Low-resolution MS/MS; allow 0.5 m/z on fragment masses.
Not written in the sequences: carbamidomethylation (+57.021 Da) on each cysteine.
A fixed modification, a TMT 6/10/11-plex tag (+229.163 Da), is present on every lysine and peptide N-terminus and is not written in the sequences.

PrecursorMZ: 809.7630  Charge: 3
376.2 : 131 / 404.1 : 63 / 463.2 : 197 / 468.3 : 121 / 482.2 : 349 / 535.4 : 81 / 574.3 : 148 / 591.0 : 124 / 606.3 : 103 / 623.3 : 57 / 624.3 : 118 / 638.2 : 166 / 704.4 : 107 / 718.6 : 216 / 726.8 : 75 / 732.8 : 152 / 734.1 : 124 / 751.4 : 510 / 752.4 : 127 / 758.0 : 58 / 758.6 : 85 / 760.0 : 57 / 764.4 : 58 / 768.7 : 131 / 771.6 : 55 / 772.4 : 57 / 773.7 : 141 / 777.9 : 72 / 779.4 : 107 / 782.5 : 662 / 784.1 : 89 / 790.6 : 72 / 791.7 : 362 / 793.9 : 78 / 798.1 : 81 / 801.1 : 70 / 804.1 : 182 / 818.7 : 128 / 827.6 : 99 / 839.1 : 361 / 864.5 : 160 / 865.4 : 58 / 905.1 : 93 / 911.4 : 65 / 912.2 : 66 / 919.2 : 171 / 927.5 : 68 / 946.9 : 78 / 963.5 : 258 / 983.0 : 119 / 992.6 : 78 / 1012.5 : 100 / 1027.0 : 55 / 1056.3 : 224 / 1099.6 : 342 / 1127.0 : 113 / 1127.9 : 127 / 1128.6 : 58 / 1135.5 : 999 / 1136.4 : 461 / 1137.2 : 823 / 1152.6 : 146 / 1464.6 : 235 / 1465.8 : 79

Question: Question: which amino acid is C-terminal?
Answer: K, lysine.

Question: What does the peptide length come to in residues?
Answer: Length: 15 residues.

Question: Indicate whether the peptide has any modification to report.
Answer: No reportable modification.

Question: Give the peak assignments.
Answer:
463.2 y2+
751.4 y4+
864.5 y5+
992.6 y6+
1152.6 y7+
1464.6 y10+
732.8 y10++
911.4 y11++
946.9 y12++
1012.5 y13++
1056.3 y14++
704.4 y14+++
404.1 b2+
606.3 b4+
963.5 b5+
482.2 b5++
638.2 b8++
718.6 b9++
782.5 b10++
839.1 b11++
919.2 b12++
983.0 b13++
1135.5 y7-NH3+
376.2 y1+ or a2+
574.3 b7++ or y3-NH3+
804.1 precursor-H2O+++
752.4 y4+ M+1
865.4 y5+ M+1
1136.4 y7-NH3+ M+1
1465.8 y10+ M+1

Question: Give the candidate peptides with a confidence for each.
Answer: {"SSMAKPSQCQICQSK": "firm"}